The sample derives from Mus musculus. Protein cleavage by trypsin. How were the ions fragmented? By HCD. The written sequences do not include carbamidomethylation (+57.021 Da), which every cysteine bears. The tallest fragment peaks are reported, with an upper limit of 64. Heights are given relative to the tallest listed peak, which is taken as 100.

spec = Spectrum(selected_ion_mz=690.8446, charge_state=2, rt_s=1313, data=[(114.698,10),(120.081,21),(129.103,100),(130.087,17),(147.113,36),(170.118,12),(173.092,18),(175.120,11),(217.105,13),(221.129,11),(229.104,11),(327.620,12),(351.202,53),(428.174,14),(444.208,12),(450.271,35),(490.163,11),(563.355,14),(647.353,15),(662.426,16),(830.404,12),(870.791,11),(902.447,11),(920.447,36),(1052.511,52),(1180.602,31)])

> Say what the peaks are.
y1 +K at 147.113, y3 +GF at 351.202, y4 +V at 450.271, y5 +L at 563.355, y6 +V at 662.426, y9 +DCD at 1052.511, y10 +K at 1180.602, b4 at 444.208, y1-H2O at 129.103, y1-NH3 at 130.087, y8-NH3 at 920.447, a2 at 173.092, int(DCDV) at 490.163, F immonium at 120.081

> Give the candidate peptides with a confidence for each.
{"AEKDCDVLVGFK": "high"}

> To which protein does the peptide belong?
Serine incorporator 3 (Serinc3, Q9QZI9), residues 85 to 96.

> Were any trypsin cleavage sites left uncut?
missed=1; after K3.

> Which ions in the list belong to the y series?
y1, y3, y4, y5, y6, y9 and y10.

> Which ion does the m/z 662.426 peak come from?
That peak, m/z 662.426, is y6: the last 6 residues (VLVGFK), charge 1+.